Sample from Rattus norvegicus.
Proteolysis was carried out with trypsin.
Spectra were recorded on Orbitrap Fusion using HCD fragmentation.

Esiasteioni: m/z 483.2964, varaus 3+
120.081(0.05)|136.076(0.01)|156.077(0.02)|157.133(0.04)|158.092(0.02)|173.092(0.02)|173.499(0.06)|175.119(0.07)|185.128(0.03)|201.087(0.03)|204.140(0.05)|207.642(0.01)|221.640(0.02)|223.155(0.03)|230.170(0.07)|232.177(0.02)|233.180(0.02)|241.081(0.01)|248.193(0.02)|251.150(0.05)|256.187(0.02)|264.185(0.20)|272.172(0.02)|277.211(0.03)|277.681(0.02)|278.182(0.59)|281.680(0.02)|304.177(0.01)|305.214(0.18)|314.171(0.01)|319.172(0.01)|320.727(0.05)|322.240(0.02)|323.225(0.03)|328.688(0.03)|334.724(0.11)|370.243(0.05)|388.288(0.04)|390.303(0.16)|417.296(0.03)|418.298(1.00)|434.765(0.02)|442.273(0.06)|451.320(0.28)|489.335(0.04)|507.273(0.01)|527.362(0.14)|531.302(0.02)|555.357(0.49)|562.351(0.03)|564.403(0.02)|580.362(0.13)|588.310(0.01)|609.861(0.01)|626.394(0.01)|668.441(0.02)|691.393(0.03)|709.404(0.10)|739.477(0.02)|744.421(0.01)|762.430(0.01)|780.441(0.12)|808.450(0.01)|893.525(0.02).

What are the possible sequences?
1) [TMTpro]-HLLAEEK[TMTpro]	high, 95%

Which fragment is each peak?
157.133	LA-CO internal
173.092	AE-CO internal
185.128	LA internal
201.087	AE internal
221.640	b1++
278.182	b2++
281.680	y2-H2O++
305.214	intact tag
314.171	LAE internal
334.724	b3++
370.243	b4++
434.765	b5++
442.273	b1
451.320	y1
527.362	a2
555.357	b2
562.351	y2-H2O
580.362	y2
668.441	b3
691.393	y3-H2O
709.404	y3
739.477	b4
762.430	y4-H2O
780.441	y4
893.525	y5

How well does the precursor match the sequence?
Error -1.2 ppm vs. calculated m/z 483.2970.

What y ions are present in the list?
y1, y2, y3, y4 and y5.

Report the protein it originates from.
E3 ubiquitin-protein ligase TRIM35 (Trim35, Q5RKG6), residues 217 to 223.